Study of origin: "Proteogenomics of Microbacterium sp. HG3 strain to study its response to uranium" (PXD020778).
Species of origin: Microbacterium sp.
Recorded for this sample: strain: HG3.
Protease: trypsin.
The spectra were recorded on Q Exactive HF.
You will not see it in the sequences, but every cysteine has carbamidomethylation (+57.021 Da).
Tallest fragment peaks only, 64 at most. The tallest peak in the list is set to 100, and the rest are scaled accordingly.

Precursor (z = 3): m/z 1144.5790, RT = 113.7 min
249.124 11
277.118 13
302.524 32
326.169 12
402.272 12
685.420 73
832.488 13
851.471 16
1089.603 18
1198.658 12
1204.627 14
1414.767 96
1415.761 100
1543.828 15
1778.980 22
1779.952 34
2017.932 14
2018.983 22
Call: VGGVGRPLDWSAATSWTFEPLDGEAFPSVALAK
How sure: probable
Could also be: none found
Precursor mass error: -1.3 ppm | Share of listed intensity explained: 72% | Bonds covered: 8 of 32 | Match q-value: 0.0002 | Measured neutral mass: 3430.715 Da | Order taken from the database: V1-D9, W10-F18, P20-L21, G23-A25, P27-V29, A30-K33
Peaks accounted for:
| m/z | ion |
|---|---|
| 1415.76 | y14 iso1 |
| 1414.77 | y14 |
| 685.42 | y7 |
| 1089.60 | y11 |
| 851.47 | b9 |
| 1543.83 | y15 |
| 1204.63 | y12 |
| 832.49 | y8 |
| 277.12 | FE internal |
| 402.27 | y4 |
| 249.12 | TF internal |